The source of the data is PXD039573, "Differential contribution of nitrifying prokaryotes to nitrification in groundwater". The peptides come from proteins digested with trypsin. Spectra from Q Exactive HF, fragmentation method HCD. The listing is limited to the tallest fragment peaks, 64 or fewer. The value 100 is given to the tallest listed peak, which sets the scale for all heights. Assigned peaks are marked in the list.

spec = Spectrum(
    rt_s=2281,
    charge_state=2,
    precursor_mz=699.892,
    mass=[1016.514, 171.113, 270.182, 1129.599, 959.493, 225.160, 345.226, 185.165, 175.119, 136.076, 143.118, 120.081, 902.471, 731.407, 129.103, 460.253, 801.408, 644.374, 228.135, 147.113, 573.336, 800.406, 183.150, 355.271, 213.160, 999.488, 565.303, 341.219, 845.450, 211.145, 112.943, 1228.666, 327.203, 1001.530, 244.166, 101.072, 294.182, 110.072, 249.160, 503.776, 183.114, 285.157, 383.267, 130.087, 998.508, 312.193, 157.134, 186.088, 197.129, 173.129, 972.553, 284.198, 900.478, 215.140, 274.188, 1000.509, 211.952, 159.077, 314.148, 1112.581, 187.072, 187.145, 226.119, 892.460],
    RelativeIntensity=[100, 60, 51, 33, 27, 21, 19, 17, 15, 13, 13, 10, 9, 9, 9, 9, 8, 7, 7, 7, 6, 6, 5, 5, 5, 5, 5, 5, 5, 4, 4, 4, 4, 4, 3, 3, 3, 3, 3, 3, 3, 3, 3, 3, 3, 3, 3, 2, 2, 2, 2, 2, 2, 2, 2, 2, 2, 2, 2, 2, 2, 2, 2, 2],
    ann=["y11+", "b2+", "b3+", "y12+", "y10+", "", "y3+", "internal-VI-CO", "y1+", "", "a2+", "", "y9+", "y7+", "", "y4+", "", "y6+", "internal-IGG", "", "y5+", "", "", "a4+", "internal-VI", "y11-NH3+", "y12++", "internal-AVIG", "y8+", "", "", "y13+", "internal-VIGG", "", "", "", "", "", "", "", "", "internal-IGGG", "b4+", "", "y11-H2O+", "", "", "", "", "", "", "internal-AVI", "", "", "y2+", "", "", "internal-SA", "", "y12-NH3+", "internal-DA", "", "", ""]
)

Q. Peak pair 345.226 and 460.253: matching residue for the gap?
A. The difference is 115.027, which corresponds to aspartate (D), residue mass 115.027.

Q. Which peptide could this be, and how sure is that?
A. VAVIGGGNSAIDAVR
Confidence: near certain

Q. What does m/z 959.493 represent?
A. The m/z 959.493 peak is y10+, meaning the last 10 residues (GGNSAIDAVR), charge 1+.